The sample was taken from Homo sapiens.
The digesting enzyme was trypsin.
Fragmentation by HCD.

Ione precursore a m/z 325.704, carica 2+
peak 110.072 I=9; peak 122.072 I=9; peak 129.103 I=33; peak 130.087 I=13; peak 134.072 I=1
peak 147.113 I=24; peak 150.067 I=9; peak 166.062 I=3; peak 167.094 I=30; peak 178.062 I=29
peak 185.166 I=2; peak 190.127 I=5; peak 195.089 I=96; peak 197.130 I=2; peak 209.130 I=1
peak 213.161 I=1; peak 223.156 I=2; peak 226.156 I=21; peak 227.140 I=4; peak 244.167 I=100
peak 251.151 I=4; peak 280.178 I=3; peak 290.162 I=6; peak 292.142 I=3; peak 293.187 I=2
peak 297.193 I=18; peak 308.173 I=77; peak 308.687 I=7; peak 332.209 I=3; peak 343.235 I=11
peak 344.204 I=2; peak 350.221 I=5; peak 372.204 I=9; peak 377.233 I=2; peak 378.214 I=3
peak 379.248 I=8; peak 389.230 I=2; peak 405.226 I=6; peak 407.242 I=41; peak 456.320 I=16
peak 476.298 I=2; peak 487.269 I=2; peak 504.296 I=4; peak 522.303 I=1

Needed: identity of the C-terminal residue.
Lysine, i.e. K.

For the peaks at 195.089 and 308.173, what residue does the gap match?
Gap of 113.084 observed, consistent with residue mass 113.084 for leucine or isoleucine (L/I).

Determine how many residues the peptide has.
Number of residues: 6.

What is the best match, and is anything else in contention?
GHLVPK
Match probability: 99%

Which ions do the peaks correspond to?
y1 147.113, y2 244.167, y3 343.235, y4 456.320, y5^2+ 297.193, b2 195.089, b3 308.173, b4 407.242, b5 504.296, y1-H2O 129.103, y1-NH3 130.087, y2-H2O 226.156, y2-NH3 227.140, b3-H2O 290.162, b4-H2O 389.230, a2 167.094, a3 280.178, a4 379.248, a5 476.298, int(LV-CO) 185.166, int(VP) 197.130, int(LV) 213.161, int(HL-CO) 223.156, int(HL) 251.151, int(HLV) 350.221, imm(H) 110.072